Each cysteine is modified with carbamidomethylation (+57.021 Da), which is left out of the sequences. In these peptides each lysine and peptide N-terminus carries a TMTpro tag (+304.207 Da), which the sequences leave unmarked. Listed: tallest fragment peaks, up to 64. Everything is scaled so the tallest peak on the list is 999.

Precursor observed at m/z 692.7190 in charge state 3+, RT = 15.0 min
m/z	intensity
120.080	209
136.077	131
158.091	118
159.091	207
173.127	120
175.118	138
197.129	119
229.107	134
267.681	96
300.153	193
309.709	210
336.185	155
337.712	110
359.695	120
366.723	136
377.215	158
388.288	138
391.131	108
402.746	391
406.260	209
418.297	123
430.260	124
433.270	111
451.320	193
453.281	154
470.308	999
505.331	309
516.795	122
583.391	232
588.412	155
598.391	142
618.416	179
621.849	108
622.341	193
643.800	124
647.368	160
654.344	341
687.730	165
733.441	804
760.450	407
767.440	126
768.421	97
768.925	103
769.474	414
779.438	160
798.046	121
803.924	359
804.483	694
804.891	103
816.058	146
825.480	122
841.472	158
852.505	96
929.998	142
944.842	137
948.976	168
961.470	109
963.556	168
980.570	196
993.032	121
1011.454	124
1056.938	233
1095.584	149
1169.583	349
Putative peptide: TVLDAIDQM[Oxidation]WLPVVR [0.99]
Mods: oxidation on M9
Chemical formula: C88[13C]7H155N21[15N]2O26S
Precursor mass error: -2.8 ppm
Explained intensity: 39%
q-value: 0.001
Cleavage: one end was not made by the enzyme
Residues whose order the peaks leave open: I6-M9, P12-V14
Annotated peaks: 158.091 [y1-NH3+]; 159.091 [imm. W]; 175.118 [y1+]; 300.153 [internal LDA]; 391.131 [internal DQM[Oxidation]]; 406.260 [b1+]; 453.281 [y4-NH3+]; 470.308 [y4+]; 505.331 [b2+]; 583.391 [y5+]; 618.416 [b3+]; 733.441 [b4+]; 769.474 [y6+]; 804.483 [b5+]; 852.505 [y7-CH4SO+]; 980.570 [y8-CH4SO+]

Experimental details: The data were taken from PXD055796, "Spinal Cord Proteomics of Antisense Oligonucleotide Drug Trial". The sample material stems from Homo sapiens. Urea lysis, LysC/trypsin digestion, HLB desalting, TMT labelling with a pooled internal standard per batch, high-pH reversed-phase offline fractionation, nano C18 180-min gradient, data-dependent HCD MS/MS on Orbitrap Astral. Conditions of this sample: run type: fraction series; material: spinal cord tissue; extract: high-pH reversed-phase peptide fraction; fraction: 24. Cleavage enzyme: trypsin. Instrument: Orbitrap Astral; fragmentation: HCD.